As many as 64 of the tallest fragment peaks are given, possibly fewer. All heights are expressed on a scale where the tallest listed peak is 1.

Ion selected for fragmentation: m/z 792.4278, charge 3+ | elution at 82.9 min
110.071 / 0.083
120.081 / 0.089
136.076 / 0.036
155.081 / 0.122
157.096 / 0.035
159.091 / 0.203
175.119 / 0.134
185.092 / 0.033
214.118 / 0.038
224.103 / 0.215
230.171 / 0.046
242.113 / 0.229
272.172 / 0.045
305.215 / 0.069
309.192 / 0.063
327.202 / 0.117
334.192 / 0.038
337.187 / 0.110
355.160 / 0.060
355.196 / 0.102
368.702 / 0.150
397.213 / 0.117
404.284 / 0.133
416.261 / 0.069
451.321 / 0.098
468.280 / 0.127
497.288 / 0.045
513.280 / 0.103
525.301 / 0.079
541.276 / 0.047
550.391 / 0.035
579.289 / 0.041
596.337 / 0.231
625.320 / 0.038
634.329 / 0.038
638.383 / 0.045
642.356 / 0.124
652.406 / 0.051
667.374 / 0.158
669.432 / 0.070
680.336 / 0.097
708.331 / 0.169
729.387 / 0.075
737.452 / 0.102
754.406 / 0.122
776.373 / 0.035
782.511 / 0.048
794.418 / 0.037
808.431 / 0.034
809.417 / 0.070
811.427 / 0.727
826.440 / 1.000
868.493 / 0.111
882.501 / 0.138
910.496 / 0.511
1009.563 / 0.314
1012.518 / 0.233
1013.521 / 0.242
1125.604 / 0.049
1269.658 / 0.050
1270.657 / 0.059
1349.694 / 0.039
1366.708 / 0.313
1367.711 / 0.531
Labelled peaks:
| m/z | ion |
|---|---|
| 175.119 | y1+ |
| 416.261 | y3+ |
| 642.356 | y5+ |
| 729.387 | y6+ |
| 826.440 | y7+ |
| 1012.518 | y8+ |
| 1125.604 | y9+ |
| 1269.658 | y11+ |
| 1366.708 | y12+ |
| 468.280 | b1+ |
| 525.301 | b2+ |
| 596.337 | b3+ |
| 667.374 | b4+ |
| 754.406 | b5+ |
| 811.427 | b6+ |
| 910.496 | b7+ |
| 1009.563 | b8+ |
| 808.431 | y7-H2O+ |
| 809.417 | y7-NH3+ |
| 1349.694 | y12-NH3+ |
| 882.501 | a7+ |
| 155.081 | internal-PG |
| 157.096 | internal-GV |
| 185.092 | internal-PS |
| 224.103 | internal-PGS-H2O |
| 242.113 | internal-PGS |
| 355.160 | internal-PEQ |
| 355.196 | internal-PGSL |
| 541.276 | internal-PGSLW |
| 136.076 | immonium Y |
| 159.091 | immonium W |
| 305.215 | tag ion |
| 1013.521 | y8+ 13C |
| 1270.657 | y11+ 13C |
Possible sequences:
  [TMTpro]-YGAASGVVPGSLWPSPEQLR 0.99
Modifications: a TMTpro tag on the N-terminus | Elemental formula: C102[13C]7H168N26[15N]2O31 | Theoretical neutral mass: 2374.2606 Da | Precursor mass error: +0.4 ppm | Share of listed intensity explained: 69% | Cleavages seen: 16 of 19 | From protein: Large ribosomal subunit protein mL64 (GADD45GIP1, Q8TAE8) | Protein positions: 64-83 | Organism: Homo sapiens | Precursor neutral mass: 2374.262 Da | Residues the ladder does not order: G10-S11, P16-E17, Q18-L19

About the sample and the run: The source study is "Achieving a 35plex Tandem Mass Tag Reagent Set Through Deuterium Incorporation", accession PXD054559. The sample was obtained from Homo sapiens. The sample: material: cells. Cleaved with trypsin. Fragmentation mode: HCD.